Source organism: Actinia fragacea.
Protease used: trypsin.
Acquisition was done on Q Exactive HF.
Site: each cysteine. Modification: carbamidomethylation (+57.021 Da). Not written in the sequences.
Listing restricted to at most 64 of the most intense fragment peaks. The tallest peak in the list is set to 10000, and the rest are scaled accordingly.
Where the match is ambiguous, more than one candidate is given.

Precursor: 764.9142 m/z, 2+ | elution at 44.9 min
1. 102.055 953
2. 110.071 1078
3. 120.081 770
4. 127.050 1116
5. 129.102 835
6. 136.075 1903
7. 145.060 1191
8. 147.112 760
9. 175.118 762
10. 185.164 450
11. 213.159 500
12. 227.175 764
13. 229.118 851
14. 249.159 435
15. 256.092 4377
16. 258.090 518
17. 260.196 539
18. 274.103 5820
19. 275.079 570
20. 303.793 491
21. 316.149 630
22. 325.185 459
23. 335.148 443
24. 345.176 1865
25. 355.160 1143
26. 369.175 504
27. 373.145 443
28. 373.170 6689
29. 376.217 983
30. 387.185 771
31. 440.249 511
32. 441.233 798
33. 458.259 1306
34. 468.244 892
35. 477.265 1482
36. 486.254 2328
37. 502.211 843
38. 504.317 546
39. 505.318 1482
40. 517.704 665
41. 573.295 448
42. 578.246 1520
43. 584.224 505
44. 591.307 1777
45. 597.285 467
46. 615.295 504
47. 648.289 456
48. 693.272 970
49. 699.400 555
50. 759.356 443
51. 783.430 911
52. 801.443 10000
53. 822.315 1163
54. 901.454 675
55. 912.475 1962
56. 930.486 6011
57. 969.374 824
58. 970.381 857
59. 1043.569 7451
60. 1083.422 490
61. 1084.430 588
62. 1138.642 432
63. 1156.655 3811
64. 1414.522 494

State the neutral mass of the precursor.
Applying (m/z − 1.00728) × 2 yields 1527.814 Da.

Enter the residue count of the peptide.
Its length is 15 residues.

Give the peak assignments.
* 147.112 = y1
* 376.217 = y4
* 477.265 = y5
* 591.307 = y6
* 801.443 = y8
* 930.486 = y9
* 1043.569 = y10
* 1156.655 = y11
* 145.060 = b2
* 274.103 = b3
* 373.170 = b4
* 486.254 = b5
* 129.102 = y1-H2O
* 573.295 = y6-H2O
* 783.430 = y8-H2O
* 912.475 = y9-H2O
* 1138.642 = y11-H2O
* 127.050 = b2-H2O
* 256.092 = b3-H2O
* 355.160 = b4-H2O
* 468.244 = b5-H2O
* 345.176 = a4
* 458.259 = a5
* 185.164 = int VI-CO
* 213.159 = int VI
* 227.175 = int II
* 229.118 = int EV
* 316.149 = int SEV
* 325.185 = int PIN
* 102.055 = imm E

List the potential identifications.
GSEVIIEPINTGTAK 99%

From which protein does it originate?
Nuclear pore membrane glycoprotein 210-like (LOC116290837, A0A6P8HDP3, Actinia tenebrosa), residues 214 to 228.

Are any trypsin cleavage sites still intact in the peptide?
No missed cleavages.

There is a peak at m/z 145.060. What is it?
m/z 145.060 is assigned as b2, that is, the first 2 residues (GS), charge 1+.

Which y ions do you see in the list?
y1, y4, y5, y6, y8, y9, y10 and y11.